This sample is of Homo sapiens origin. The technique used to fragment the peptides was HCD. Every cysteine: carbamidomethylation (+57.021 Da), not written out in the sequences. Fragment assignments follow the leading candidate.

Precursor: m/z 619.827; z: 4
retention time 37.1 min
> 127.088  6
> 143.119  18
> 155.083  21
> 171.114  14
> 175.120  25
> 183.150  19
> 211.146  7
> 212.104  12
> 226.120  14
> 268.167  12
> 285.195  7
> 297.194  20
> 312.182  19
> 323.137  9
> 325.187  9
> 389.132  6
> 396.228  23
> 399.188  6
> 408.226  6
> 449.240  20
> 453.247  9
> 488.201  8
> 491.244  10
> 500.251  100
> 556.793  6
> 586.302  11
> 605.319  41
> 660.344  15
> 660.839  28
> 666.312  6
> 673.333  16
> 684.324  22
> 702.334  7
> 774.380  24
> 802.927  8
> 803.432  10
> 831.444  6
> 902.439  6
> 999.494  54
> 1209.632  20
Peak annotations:
175.120,y1 +R
312.182,y2 +H
449.240,y3 +H
586.302,y4 +H
673.333,y5 +S
774.380,y6 +T
902.439,y7 +Q
999.494,y8 +P
500.251,y8^2
556.793,y9^2 +L
1209.632,y10 +P
605.319,y10^2
802.927,y14^2
831.444,y15^2 +G
171.114,b2 +VA
488.201,b5 +DSN[Deamidated]
702.334,b7 +LT
491.244,y8-18^2
660.344,y11-18^2
660.839,y11-17^2
684.324,b7-18
143.119,a2
127.088,internal GP-28
155.083,internal GP
183.150,internal PL-28
211.146,internal PL
212.104,internal GPG
226.120,internal QP
268.167,internal LGP
325.187,internal LGPG
389.132,internal ADSN[Deamidated]
396.228,internal PGLQ
803.432,y14^2+i
Shortlist:
1. VADSN[Deamidated]LTLGPGLQPLPQTSHHHR, 0.99
Modified residues: deamidation on N5 | Molecular formula: C107H170N34O34 | Intensity explained: 91% | Observed mass: 2475.279 Da